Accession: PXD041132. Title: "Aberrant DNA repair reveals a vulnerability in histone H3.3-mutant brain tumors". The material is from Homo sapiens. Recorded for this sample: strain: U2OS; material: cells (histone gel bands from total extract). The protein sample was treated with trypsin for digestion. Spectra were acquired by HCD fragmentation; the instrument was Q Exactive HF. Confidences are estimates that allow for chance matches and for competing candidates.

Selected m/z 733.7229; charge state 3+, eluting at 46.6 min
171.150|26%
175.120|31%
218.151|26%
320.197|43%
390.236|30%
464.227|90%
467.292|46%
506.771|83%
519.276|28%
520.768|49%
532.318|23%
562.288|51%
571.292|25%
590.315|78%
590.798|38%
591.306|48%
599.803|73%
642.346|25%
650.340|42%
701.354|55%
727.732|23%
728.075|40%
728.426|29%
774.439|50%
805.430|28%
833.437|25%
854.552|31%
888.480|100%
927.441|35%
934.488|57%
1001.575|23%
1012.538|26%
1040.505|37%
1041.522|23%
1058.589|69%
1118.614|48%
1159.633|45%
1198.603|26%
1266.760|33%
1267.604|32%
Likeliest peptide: LNERHYGGLTGLNK(prop)AETAAK
Probability correct: 0.90
Close rivals: none
Molecular formula: C95H155N29O31
Intensity explained: 54%
Cleavages seen: 11 of 19
Neutral mass: 2198.147 Da
Order not fixed by the main ion series: L1-H5, Y6-G8, T17-A18, A19-K20
Matched peaks:
171.150|26% unassigned
175.120|31% unassigned
218.151|26% y(2)
320.197|43% unassigned
390.236|30% y(4)
464.227|90% b(8)(2+)
467.292|46% unassigned
506.771|83% unassigned
519.276|28% y(5)
520.768|49% b(9)(2+)
532.318|23% unassigned
562.288|51% b(10)-18(2+)
571.292|25% b(10)(2+)
590.315|78% y(6)
590.798|38% b(11)-18(2+)
591.306|48% unassigned
599.803|73% b(11)(2+)
642.346|25% unassigned
650.340|42% b(5)
701.354|55% unassigned
727.732|23% unassigned
728.075|40% unassigned
728.426|29% unassigned
774.439|50% y(7)
805.430|28% b(14)(2+)
833.437|25% unassigned
854.552|31% unassigned
888.480|100% y(8)
927.441|35% b(8)
934.488|57% unassigned
1001.575|23% y(9)
1012.538|26% unassigned
1040.505|37% unassigned
1041.522|23% unassigned
1058.589|69% y(10)
1118.614|48% unassigned
1159.633|45% y(11)
1198.603|26% b(11)
1266.760|33% unassigned
1267.604|32% unassigned